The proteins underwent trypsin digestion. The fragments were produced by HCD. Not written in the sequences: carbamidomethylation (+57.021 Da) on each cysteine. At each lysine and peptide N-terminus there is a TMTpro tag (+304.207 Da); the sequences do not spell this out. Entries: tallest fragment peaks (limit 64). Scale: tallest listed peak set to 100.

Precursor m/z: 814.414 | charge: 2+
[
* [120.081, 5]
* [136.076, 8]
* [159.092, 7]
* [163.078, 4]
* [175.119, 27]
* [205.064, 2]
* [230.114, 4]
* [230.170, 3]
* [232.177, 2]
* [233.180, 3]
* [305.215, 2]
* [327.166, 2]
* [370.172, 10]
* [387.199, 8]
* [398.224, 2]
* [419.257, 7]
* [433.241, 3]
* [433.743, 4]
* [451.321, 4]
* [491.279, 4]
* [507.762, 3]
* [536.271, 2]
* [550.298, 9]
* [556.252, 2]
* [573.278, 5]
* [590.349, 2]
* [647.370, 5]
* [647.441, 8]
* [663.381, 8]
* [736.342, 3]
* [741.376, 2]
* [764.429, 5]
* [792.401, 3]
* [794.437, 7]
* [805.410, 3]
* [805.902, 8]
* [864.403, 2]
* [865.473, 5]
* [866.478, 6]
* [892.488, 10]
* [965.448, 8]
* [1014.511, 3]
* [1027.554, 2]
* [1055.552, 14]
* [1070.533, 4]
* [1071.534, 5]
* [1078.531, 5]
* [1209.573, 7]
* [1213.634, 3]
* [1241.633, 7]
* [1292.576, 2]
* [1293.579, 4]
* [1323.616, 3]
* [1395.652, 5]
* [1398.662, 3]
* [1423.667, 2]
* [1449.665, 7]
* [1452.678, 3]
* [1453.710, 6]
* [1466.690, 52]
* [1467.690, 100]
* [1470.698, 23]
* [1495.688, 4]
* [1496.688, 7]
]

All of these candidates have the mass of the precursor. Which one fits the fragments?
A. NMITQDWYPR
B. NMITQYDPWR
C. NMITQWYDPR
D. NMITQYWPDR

NMITQYWPDR, candidate D. Count the b and y ions that match: 12 for A, 14 for B, 14 for C and 16 for D.

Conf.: very high
Fragment matches:
175.119: y1
387.199: y3
573.278: y4
736.342: y5
864.403: y6
965.448: y7
1078.531: y8
1209.573: y9
419.257: b1
550.298: b2
663.381: b3
764.429: b4
892.488: b5
1055.552: b6
1241.633: b7
1453.710: b9
370.172: y3-NH3
556.252: y4-NH3
1027.554: a6
1213.634: a7
805.410: prec-H2O^2
805.902: prec-NH3^2
136.076: imm Y
159.092: imm W
305.215: intact tag